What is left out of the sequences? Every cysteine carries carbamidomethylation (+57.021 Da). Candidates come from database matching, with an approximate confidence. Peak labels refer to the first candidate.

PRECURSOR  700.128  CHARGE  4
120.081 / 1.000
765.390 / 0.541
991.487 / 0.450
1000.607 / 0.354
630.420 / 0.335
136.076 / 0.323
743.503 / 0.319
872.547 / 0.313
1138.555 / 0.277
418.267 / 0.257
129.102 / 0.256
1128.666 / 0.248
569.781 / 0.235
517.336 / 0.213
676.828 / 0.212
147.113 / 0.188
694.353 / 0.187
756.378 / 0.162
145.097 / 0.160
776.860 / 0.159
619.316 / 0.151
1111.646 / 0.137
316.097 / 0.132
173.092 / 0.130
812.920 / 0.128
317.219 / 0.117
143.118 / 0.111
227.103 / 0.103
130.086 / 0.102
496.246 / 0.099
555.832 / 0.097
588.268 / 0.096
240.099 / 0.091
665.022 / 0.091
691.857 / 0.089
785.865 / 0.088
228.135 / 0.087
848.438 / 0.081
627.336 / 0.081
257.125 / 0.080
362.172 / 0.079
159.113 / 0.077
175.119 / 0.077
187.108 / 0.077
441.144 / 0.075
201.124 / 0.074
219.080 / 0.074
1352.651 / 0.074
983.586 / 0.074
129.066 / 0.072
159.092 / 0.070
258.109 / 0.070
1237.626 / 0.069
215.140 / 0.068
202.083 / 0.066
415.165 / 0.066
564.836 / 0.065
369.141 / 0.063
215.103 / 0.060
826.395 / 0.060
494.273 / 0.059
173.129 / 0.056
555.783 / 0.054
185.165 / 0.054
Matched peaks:
147.113  y1
317.219  y3
159.113  y3^2+
418.267  y4
517.336  y5
630.420  y6
743.503  y7
872.547  y8
1000.607  y9
1128.666  y10
564.836  y10^2+
173.092  b2
494.273  b5
694.353  b7
765.390  b8
991.487  b10
496.246  b10^2+
1138.555  b11
569.781  b11^2+
1237.626  b12
619.316  b12^2+
1352.651  b13
676.828  b13^2+
785.865  b15^2+
129.102  y1-H2O
130.086  y1-NH3
201.124  y4-NH3^2+
983.586  y9-NH3
1111.646  y10-NH3
555.832  y10-H2O^2+
776.860  b15-H2O^2+
826.395  b16-H2O^2+
145.097  a2
187.108  int(SV)
215.103  int(VD)
219.080  int(MS)
227.103  int(PE)
228.135  int(VQ)
240.099  int(QE-H2O)
257.125  int(QQ)
258.109  int(QE)
362.172  int(FVD)
588.268  int(PEFVD)
120.081  imm(F)
Top hit: TAAIHAEAPEFVDMSVQQEILVTGIK - high, 99%
Monoisotopic mass: 2796.4368 Da
Matched intensity: 81%
Cleavages seen: 18 of 25
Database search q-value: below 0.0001
Measured neutral mass: 2796.483 Da
Residues the ladder does not order: T1-A2, A3-H5, A6-E7, P9-E10, M14-S15, G24-I25

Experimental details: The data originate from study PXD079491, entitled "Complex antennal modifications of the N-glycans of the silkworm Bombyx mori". This sample is of Bombyx mori origin. The protease used was trypsin. Which instrument and fragmentation? Q Exactive HF and HCD.